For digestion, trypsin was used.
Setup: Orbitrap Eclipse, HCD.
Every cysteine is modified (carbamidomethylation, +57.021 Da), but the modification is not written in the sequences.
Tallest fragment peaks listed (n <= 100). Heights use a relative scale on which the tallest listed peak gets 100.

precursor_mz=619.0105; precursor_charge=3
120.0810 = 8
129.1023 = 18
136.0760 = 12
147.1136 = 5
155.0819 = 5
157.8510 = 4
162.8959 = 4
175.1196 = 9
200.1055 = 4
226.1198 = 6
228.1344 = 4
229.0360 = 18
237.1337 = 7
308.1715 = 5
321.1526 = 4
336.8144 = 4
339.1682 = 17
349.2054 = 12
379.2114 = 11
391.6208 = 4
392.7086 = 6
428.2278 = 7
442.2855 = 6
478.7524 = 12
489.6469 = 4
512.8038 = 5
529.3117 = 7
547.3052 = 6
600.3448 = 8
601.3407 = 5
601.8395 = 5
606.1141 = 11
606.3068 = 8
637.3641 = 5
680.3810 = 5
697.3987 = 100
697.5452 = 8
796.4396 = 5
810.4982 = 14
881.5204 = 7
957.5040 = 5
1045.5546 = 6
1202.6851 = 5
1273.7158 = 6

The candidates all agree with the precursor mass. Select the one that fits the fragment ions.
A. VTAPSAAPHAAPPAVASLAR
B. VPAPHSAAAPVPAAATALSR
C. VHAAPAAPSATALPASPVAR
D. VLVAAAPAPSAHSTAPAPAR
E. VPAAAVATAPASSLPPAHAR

C, namely VHAAPAAPSATALPASPVAR.

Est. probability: 99%
Identified fragments: 175.1196 is y1 | 237.1337 is b2 | 308.1715 is b3 | 349.2054 is y7²⁺ | 379.2114 is b4 | 392.7086 is b9-H2O²⁺ | 428.2278 is b10-H2O²⁺ | 442.2855 is y4 | 478.7524 is b11-H2O²⁺ | 529.3117 is y5 | 547.3052 is b6 | 600.3448 is y6 | 680.3810 is y7-NH3 | 697.3987 is y7 | 796.4396 is b18-H2O²⁺ | 810.4982 is y8 | 881.5204 is y9 | 1045.5546 is b12